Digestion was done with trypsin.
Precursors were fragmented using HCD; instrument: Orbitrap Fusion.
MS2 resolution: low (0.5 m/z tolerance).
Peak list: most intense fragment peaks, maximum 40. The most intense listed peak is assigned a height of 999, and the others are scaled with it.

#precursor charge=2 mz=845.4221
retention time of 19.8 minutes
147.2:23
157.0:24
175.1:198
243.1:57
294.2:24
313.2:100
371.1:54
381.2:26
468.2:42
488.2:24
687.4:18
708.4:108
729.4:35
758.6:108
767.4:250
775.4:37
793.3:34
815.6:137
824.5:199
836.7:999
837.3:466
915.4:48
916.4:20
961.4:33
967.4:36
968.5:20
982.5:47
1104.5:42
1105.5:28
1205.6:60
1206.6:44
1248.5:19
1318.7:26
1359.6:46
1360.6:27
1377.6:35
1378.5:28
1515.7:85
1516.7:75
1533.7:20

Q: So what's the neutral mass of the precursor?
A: Computed: 1688.830 Da. Method: (m/z − 1.00728) × 2.

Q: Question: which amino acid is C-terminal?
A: R, arginine.

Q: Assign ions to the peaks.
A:
y1 +R 175.1
y4 +PSE 488.2
y6 +QL 729.4
y8 +GE 915.4
y11 +FGE 1248.5
y12 +E 1377.6
y13 +R 1533.7
y13++ 767.4
b2 +RR 313.2
b6 775.4
b8 +GE 961.4
b13 1515.7
y1-H2O 157.0
y12-H2O 1359.6
b13++ or y13-H2O++ 758.6
precursor-H2O++ 836.7
precursor-NH3++ 837.3
y8 M+1 916.4
y12 M+1 1378.5

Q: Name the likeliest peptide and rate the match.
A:
1) RREFGEGEQLPSER - near certain

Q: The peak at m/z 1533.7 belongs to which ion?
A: The peak at m/z 1533.7 comes from y13, that is, the last 13 residues (REFGEGEQLPSER), charge 1+.

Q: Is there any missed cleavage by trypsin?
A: 2, namely after R1 and R2.

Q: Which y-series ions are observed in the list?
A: y1, y4, y6, y8, y11, y12 and y13.

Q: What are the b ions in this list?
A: b2, b6, b8 and b13.